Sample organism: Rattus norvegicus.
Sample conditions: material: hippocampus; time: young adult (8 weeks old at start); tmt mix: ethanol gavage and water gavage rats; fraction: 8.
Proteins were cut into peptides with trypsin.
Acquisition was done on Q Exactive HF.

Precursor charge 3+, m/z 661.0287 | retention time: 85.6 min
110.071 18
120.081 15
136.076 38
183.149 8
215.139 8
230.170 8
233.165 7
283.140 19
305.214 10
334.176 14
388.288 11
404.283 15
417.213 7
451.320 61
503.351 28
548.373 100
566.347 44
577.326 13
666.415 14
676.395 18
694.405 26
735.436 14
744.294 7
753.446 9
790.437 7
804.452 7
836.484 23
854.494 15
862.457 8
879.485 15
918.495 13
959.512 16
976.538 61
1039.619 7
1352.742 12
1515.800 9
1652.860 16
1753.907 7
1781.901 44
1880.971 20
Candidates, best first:
1) FLSNGYIPIPGQQDK(+304.21) (good, 90%)
PTMs: a TMTpro tag on K15 | Elemental formula: C85[13C]7H142N20[15N]2O26 | Calculated mass: 1980.0641 Da | Error: +0.1 ppm | Matched intensity: 45% | Bond coverage: 5 of 14 | Order taken from the database: F1-I9, G11-Q12
Interpreted peaks:
120.081: F immonium
136.076: Y immonium
233.165: a2
283.140: internal PGQ
305.214: intact tag
334.176: internal GYI
451.320: y1
566.347: y2
676.395: y3-H2O
694.405: y3
804.452: y4-H2O
862.457: y5-NH3
879.485: y5
959.512: y6-NH3
976.538: y6